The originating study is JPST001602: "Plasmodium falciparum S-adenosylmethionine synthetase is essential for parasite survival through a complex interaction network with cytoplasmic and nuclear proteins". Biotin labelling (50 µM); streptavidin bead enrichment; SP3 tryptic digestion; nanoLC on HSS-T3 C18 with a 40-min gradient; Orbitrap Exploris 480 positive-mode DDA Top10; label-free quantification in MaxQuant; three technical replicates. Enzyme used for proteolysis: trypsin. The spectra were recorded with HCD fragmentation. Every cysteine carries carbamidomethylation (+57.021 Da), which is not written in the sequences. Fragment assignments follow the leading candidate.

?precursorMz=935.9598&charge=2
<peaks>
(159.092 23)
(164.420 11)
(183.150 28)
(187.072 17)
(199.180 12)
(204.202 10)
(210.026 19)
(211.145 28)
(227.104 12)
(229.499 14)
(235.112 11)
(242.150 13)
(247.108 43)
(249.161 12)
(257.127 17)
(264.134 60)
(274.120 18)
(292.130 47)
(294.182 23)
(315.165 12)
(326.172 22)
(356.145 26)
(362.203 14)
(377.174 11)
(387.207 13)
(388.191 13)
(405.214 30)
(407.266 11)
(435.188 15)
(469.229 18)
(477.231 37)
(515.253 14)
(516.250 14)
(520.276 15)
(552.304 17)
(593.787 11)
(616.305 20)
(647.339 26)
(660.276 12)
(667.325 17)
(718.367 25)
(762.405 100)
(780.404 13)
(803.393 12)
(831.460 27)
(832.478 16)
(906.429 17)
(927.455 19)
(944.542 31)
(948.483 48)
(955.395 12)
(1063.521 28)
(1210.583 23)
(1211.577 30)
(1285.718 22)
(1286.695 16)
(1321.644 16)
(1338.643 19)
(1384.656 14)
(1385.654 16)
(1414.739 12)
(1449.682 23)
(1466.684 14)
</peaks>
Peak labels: 159.092 W immonium; 227.104 int PE; 242.150 int IQ; 257.127 int QQ; 264.134 a2; 274.120 b2-18; 292.130 b2; 294.182 y2; 356.145 int PEE; 387.207 b3-18; 388.191 b3-17; 405.214 b3; 407.266 y3; 469.229 int PEEL; 516.250 b4-17; 647.339 y5-18; 762.405 y6; 948.483 y7; 1063.521 y8; 1210.583 y9; 1211.577 y9+i; 1338.643 y10; 1449.682 y11-17
Peptide: QYIQQFDWPEELFK
Posterior probability: 99%
Modified residues: none
Monoisotopic mass: 1869.8938 Da
Bonds covered: 9 of 13
Precursor neutral mass: 1869.905 Da
Residues whose order the peaks leave open: Q1-Y2, P9-E11, F13-K14